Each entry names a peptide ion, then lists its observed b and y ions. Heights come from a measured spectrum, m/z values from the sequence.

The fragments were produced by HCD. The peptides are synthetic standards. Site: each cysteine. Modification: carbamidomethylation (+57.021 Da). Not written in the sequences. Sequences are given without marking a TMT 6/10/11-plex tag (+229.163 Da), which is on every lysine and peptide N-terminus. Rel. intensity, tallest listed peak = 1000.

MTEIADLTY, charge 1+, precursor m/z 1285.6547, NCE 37
• 283.129 = 10 = y2
• 361.211 = 270 = b1
• 462.258 = 240 = b2
• 591.301 = 1000 = b3
• 704.385 = 310 = b4
• 775.422 = 140 = b5
• 890.449 = 820 = b6
• 1003.533 = 60 = b7
• 1104.581 = 30 = b8

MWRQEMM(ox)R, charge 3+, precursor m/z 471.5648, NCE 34
• 175.119 = 688 = y1
• 322.154 = 31 = y2
• 352.199 = 719 = b3^2
• 361.211 = 625 = b1
• 416.228 = 156 = b4^2
• 453.195 = 156 = y3
• 480.750 = 1000 = b5^2
• 526.742 = 62 = y7^2
• 546.270 = 625 = b6^2
• 547.290 = 375 = b2
• 582.237 = 62 = y4
• 619.788 = 188 = b7^2
• 703.391 = 62 = b3
• 710.296 = 62 = y5

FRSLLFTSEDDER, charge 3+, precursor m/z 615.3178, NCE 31
• 175.119 = 100 = y1
• 267.173 = 20 = b2^2
• 304.162 = 650 = y2
• 310.690 = 10 = b3^2
• 367.232 = 20 = b4^2
• 419.188 = 60 = y3
• 423.774 = 40 = b5^2
• 497.308 = 50 = b6^2
• 534.215 = 30 = y4
• 547.832 = 50 = b7^2
• 591.348 = 20 = b8^2
• 655.869 = 50 = b9^2
• 663.258 = 20 = y5
• 713.382 = 170 = b10^2
• 750.290 = 60 = y6
• 770.896 = 1000 = b11^2
• 835.417 = 70 = b12^2
• 846.540 = 10 = b5
• 851.338 = 70 = y7
• 993.608 = 10 = b6
• 998.406 = 50 = y8
• 1111.490 = 10 = y9

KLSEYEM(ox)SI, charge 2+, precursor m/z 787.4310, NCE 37
• 132.102 = 40 = y1
• 219.134 = 110 = y2
• 366.169 = 30 = y3
• 458.797 = 420 = b4^2
• 540.329 = 290 = b5^2
• 587.428 = 100 = b1
• 604.850 = 1000 = b6^2
• 678.368 = 130 = b7^2
• 700.512 = 40 = b2
• 721.884 = 30 = b8^2
• 916.587 = 90 = b4
• 1079.650 = 50 = b5
• 1208.693 = 80 = b6
• 1355.728 = 30 = b7